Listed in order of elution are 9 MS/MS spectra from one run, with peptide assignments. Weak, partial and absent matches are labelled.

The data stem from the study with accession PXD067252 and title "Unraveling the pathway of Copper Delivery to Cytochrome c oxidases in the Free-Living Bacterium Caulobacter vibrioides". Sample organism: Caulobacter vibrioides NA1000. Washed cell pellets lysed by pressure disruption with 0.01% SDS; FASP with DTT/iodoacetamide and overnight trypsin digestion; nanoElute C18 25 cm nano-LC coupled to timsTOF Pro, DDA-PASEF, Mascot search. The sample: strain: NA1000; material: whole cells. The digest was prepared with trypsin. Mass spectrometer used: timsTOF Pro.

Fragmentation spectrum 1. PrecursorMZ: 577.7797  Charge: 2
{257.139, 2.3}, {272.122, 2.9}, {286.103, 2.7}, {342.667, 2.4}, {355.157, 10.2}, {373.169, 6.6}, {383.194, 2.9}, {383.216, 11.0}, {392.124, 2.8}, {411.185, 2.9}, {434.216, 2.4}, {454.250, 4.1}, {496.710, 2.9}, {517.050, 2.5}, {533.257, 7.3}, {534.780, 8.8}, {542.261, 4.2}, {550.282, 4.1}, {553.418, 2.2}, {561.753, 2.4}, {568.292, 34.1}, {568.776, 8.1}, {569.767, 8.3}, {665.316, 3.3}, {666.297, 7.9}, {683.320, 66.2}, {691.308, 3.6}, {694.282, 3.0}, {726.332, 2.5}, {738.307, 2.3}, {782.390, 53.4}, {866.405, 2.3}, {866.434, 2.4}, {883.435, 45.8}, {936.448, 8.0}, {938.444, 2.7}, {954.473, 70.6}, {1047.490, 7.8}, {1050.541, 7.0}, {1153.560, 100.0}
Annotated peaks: none made
Ranking: unassigned
Precursor neutral mass: 1153.545 Da
Some peaks fit a peptide that may have been co-isolated: AQATVDNAHAR [z=2] - 383.216 y3 | 454.250 y4 | 568.292 y5 | 683.320 y6 | 782.390 y7 | 883.435 y8 | 954.473 y9

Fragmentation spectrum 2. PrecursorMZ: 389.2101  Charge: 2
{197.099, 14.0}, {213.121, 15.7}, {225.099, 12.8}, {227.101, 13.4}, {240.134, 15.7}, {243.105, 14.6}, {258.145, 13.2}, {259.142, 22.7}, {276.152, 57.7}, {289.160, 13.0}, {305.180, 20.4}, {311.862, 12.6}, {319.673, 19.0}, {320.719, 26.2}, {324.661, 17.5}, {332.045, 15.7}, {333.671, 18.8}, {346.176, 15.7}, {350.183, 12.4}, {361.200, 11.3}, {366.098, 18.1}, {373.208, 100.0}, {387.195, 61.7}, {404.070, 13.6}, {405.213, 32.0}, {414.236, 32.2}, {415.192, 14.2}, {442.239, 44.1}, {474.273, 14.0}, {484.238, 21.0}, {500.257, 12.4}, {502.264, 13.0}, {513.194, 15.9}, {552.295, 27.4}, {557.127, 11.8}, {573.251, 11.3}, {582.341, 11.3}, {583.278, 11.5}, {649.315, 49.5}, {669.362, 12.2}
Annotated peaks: none made
Ranking: unidentified
Precursor neutral mass: 776.406 Da

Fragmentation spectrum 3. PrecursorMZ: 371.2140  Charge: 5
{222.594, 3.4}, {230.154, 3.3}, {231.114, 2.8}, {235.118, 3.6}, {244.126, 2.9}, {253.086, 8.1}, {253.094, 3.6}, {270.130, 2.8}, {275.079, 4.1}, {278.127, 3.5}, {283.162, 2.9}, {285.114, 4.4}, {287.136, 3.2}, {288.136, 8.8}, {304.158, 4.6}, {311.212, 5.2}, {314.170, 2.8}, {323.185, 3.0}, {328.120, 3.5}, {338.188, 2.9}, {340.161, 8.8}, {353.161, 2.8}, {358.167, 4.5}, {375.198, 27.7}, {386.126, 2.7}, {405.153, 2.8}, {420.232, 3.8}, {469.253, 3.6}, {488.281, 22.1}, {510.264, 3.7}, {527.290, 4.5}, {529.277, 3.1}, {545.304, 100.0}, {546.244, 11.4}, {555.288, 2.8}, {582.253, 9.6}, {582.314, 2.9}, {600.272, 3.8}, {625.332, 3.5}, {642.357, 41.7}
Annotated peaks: none made
Ranking: unassigned
Precursor neutral mass: 1851.034 Da

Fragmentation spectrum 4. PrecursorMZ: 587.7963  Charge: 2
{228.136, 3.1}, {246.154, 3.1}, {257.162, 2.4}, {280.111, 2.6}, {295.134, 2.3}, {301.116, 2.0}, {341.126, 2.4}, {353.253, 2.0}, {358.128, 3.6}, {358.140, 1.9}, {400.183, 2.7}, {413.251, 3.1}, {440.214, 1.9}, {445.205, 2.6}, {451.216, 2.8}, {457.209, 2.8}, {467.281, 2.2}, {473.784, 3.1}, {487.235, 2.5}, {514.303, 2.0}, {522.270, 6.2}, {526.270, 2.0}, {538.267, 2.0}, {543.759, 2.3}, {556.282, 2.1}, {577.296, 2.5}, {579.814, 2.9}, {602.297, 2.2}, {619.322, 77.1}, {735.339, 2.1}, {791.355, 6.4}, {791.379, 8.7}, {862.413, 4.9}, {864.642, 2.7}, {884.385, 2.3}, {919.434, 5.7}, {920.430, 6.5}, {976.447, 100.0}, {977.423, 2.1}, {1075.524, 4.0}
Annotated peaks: none made
Ranking: no reliable match
Precursor neutral mass: 1173.578 Da

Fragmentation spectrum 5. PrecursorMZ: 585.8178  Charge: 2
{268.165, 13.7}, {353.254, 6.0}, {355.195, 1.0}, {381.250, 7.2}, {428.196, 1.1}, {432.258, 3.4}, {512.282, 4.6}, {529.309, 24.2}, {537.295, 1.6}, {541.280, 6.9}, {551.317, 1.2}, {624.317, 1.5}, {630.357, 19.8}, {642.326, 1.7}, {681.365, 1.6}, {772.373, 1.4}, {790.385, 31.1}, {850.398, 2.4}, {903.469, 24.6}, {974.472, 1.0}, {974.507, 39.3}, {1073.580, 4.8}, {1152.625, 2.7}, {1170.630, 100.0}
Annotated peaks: none made
Ranking: unassigned
Precursor neutral mass: 1169.621 Da

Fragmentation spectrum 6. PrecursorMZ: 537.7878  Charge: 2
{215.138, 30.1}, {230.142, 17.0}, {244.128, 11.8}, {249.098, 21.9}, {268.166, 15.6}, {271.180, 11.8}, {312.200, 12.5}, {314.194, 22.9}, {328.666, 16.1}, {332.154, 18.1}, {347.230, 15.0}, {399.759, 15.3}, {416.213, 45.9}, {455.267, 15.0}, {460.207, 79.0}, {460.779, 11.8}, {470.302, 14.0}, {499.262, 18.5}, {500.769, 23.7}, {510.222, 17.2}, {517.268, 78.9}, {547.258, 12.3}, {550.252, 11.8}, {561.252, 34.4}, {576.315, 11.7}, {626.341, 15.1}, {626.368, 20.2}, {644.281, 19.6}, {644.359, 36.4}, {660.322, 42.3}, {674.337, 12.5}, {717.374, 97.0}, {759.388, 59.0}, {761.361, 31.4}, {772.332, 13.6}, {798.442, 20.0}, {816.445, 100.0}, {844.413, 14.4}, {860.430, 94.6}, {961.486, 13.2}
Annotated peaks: none made
Ranking: no reliable match
Precursor neutral mass: 1073.561 Da

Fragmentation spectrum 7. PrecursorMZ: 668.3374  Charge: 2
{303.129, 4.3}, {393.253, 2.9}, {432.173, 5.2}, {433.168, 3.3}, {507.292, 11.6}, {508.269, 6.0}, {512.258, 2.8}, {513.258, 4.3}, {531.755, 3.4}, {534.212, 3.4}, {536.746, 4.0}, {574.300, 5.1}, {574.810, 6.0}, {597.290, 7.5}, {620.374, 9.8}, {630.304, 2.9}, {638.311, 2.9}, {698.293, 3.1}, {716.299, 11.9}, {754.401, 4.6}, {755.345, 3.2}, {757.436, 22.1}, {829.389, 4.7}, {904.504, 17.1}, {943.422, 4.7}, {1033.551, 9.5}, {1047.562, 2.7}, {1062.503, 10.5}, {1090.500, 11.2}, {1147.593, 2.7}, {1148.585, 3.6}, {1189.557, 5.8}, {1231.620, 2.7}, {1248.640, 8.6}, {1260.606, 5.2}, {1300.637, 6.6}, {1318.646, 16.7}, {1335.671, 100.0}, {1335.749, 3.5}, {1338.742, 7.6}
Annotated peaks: none made
Ranking: unidentified
Precursor neutral mass: 1334.660 Da

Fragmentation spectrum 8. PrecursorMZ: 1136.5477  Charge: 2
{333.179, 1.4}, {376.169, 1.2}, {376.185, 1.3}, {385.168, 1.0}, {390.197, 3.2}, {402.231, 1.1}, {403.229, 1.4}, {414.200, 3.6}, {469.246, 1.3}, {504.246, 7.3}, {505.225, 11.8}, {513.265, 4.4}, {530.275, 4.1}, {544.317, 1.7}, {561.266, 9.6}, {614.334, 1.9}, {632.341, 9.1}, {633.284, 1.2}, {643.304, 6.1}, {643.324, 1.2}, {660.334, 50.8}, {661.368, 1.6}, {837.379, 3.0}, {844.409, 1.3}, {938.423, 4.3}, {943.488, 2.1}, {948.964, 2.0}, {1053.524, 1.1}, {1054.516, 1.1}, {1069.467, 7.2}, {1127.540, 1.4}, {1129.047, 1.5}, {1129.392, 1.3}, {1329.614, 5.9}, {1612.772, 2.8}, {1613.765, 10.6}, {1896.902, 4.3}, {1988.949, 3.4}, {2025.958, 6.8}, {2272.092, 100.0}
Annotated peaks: none made
Ranking: unknown
Precursor neutral mass: 2271.081 Da
Some peaks fit a peptide that may have been co-isolated: FVEQGVPSVFLMTGFQNGGEK [z=2] - 333.179 y3 | 376.185 b3 | 390.197 y4 | 504.246 b4 | 561.266 b5 | 660.334 b6 | 943.488 b9

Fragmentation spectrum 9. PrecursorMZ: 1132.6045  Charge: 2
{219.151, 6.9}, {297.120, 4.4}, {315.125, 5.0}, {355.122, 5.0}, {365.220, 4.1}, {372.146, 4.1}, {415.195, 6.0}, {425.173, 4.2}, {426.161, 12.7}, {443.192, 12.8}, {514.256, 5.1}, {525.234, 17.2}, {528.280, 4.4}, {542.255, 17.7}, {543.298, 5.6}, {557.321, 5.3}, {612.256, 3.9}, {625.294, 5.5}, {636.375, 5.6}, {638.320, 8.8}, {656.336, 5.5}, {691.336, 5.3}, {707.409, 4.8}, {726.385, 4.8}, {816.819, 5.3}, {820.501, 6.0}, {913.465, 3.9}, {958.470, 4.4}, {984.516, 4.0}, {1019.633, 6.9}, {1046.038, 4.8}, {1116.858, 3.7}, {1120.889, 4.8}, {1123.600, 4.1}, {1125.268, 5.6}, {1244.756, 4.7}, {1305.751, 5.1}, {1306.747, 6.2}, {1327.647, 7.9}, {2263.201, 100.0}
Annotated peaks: none made
Ranking: unidentified
Precursor neutral mass: 2263.194 Da
Some peaks fit a peptide that may have been co-isolated: QADGAVLATMGETVVLATAVFAK [z=2] - 365.220 y3 | 542.255 b6 | 636.375 y6 | 707.409 y7 | 958.470 b10